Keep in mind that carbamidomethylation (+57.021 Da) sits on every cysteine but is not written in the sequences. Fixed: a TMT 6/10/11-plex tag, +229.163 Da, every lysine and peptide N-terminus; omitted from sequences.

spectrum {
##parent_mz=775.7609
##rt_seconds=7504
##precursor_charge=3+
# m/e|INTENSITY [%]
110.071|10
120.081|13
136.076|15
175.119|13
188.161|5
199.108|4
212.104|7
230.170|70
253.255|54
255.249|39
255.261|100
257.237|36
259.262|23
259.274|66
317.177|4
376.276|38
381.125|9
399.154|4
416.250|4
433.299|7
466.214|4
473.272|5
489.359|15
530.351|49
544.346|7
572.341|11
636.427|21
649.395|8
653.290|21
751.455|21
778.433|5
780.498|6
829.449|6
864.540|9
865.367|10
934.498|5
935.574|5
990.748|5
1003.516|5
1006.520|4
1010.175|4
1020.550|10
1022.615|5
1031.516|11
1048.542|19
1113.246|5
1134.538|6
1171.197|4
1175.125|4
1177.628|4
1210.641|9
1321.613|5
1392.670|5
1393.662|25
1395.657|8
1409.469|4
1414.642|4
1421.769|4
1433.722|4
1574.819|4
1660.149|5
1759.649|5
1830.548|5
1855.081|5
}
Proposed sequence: GRFETNNPSASALDFIK
Chance of being right: 99%
Modified residues: only the fixed ones
Chemical formula: C98[13C]8H167N25[15N]2O31
Monoisotopic mass: 2324.2530 Da
Matched intensity: 28%
Neutral mass: 2324.261 Da
Residues whose order the peaks leave open: G1-N6, P8-A10
Peaks accounted for: 120.08 = immonium F | 230.17 = tag ion | 376.28 = y(1) | 489.36 = y(2) | 572.34 = b(3)-H2O | 636.43 = y(3) | 751.46 = y(4) | 864.54 = y(5) | 934.50 = b(6) | 935.57 = y(6) | 1020.55 = a(7) | 1022.62 = y(7) | 1031.52 = b(7)-NH3 | 1048.54 = b(7) | 1574.82 = b(13)

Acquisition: The sample is from Mytilus galloprovincialis. The sample: run type: fraction series; material: hemocytes; tmt mix: 5 control and 5 Vibrio splendidus infected pools; fraction: high pH fraction 6. Enzyme used for proteolysis: trypsin. Acquisition instrument: LTQ Orbitrap Elite.